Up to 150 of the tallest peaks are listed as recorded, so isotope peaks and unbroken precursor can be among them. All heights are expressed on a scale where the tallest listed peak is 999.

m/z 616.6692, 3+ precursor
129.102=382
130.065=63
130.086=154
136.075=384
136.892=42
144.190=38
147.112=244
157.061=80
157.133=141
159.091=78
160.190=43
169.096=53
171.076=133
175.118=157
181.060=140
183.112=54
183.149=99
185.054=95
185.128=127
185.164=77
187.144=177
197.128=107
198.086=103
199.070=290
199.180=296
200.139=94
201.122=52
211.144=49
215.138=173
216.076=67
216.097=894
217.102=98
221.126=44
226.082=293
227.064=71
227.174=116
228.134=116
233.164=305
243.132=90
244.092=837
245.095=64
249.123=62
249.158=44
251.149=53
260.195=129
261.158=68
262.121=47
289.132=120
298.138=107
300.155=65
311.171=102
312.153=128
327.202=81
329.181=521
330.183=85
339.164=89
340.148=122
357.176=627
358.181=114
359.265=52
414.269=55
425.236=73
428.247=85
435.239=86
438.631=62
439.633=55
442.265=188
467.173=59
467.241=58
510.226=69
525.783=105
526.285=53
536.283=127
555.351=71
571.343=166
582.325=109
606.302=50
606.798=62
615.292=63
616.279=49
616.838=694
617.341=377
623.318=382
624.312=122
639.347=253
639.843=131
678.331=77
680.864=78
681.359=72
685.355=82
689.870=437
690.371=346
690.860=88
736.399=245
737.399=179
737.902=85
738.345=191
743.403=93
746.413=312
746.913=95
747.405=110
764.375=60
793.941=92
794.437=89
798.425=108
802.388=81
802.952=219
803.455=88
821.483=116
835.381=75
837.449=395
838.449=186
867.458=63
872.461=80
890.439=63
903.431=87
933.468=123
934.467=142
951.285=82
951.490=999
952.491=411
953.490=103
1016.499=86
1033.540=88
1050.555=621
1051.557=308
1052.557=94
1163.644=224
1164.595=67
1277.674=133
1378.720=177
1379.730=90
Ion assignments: 129.10 y1-H2O, 130.09 y1-NH3, 147.11 y1, 183.11 internal LS-H2O, 187.14 internal IT-CO, 197.13 internal IT-H2O, 199.18 internal LI-CO, 200.14 internal NL-CO, 201.12 internal LS, 215.14 internal IT, 216.10 a2, 217.10 a2 13C, 226.08 b2-H2O, 227.06 b2-NH3, 227.17 internal LI, 228.13 internal NL, 243.13 internal EL, 244.09 b2, 245.10 b2 13C, 289.13 internal C(+57.02)K, 327.20 internal NLV, 329.18 a3, 330.18 a3 13C, 339.16 b3-H2O, 340.15 b3-NH3, 357.18 b3, 358.18 b3 13C, 428.25 internal TNLV, 435.24 y3, 442.27 internal LITN, 467.24 y8-H2O++, 525.78 y9++, 526.29 y9++ 13C, 536.28 y4, 582.33 y10++, 623.32 y5, 639.35 y11++, 639.84 y11++ 13C, 680.86 y12-H2O++, 685.36 b6, 689.87 y12++, 690.37 y12++ 13C, 736.40 y6, 737.40 y6 13C, 746.41 y13++, 746.91 y13++ 13C, 793.94 y14-H2O++, 794.44 y14-H2O++ 13C, 798.43 b7, 802.95 y14++, 803.46 y14++ 13C, 837.45 y7, 838.45 y7 13C, 934.47 y8-NH3, 951.49 y8, 952.49 y8 13C, 953.49 y8 13C2, 1033.54 y9-NH3, 1050.56 y9, 1051.56 y9 13C, 1052.56 y9 13C2, 1163.64 y10, 1277.67 y11, 1378.72 y12, 1379.73 y12 13C
Plausible peptides:
#1 NELITNLVNTLSTC(+57.02)KK - 99%
Mods: carbamidomethylation on C14
Elemental formula: C78H138N22O27S
Share of listed intensity explained: 66%
Source protein: Catalase (BATR1942_17275, A0ABM5M2Q5)
Measured neutral mass: 1846.986 Da

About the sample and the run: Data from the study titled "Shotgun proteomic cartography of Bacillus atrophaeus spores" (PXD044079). The sample originates from Bacillus atrophaeus ATCC 9372. Recorded for this sample: strain: ATCC 9372; material: spores; extract: SDS-PAGE single band, trypsin digest. Peptides were produced with trypsin as the protease. Spectrometer: Q Exactive HF.